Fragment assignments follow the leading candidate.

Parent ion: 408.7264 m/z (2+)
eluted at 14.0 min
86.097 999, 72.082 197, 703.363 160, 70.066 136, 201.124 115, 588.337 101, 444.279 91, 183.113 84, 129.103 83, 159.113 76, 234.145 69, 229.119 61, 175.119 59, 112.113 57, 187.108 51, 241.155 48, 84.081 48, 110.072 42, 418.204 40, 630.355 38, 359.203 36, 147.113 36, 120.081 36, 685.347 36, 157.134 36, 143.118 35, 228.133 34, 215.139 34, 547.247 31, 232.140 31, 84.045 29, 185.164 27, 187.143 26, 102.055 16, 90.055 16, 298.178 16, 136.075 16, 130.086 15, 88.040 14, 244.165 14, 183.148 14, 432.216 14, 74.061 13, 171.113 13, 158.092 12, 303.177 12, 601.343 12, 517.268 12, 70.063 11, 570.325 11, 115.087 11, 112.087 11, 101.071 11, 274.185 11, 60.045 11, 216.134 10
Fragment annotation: 147.113 = y1+; 234.145 = y2+; 444.279 = y4+; 588.337 = y6+; 703.363 = y7+; 229.119 = b2+; 129.103 = y1-H2O+; 130.086 = y1-NH3+; 216.134 = y2-H2O+; 570.325 = y6-H2O+; 685.347 = y7-H2O+; 201.124 = a2+; 298.178 = int. SPL; 60.045 = imm(S); 70.066 = imm(P); 84.081 = imm(K-NH3); 86.097 = imm(L/I); 88.040 = imm(D)
Peptide: LDGSPLSK (prob. 0.99)
PTMs: none
Molecular formula: C35H61N9O13
Monoisotopic mass: 815.4389 Da
Mass error: -0.8 ppm
Intensity explained: 61%
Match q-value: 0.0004
Source protein: Transporter, MotA/TolQ/ExbB proton channel family (MXAN_5753, Q1D0D3)
Residues: 80-87
Observed mass: 815.438 Da

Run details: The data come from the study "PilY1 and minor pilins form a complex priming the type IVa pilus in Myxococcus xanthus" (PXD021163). Sample origin: Myxococcus xanthus DK 1622. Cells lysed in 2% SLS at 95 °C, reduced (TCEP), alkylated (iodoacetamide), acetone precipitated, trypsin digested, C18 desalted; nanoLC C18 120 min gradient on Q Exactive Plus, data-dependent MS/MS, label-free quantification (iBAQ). Sample details: strain: DK1622 derivative. Proteins were subjected to digestion with trypsin.